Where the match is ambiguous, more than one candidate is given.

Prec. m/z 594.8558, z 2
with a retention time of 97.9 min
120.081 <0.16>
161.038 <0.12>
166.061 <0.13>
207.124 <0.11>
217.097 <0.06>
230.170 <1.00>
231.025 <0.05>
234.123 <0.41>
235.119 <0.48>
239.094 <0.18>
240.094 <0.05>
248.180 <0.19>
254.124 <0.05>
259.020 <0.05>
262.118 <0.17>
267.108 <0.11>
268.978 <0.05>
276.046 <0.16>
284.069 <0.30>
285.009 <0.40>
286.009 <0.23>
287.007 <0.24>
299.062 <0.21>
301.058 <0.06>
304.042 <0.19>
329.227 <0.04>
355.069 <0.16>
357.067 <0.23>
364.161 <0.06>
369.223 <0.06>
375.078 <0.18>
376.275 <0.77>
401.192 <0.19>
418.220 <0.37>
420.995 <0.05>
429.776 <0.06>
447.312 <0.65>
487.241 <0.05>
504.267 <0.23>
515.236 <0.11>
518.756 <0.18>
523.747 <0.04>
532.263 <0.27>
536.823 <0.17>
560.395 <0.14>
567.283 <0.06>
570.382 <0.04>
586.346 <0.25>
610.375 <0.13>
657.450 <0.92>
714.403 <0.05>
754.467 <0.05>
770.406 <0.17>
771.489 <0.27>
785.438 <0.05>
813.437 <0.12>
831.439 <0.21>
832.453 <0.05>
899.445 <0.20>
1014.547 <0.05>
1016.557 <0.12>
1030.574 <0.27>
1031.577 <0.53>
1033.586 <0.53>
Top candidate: NFRNPLAK(tmt) 0.99
Modified residues: a TMT 6/10/11-plex tag on K8; Mass error: -0.6 ppm; Matched intensity: 47%; Backbone bonds with an ion: 6 of 7; Protein: Alpha-enolase (ENO1, P06733); Location: 427-434; Protein's organism: Homo sapiens
Ions assigned:
120.081	F immonium
230.170	intact tag
234.123	a2
262.118	b2
329.227	y4^2
376.275	y1
401.192	b3-17
418.220	b3
447.312	y2
504.267	a4
515.236	b4-17
532.263	b4
560.395	y3
586.346	parent-17^2
657.450	y4
754.467	y5-17
771.489	y5
785.438	a7
813.437	b7

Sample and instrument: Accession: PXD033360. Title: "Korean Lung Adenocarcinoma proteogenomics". This sample is of Homo sapiens origin. The peptides result from digestion with trypsin. How were the spectra acquired? On Q Exactive, using HCD.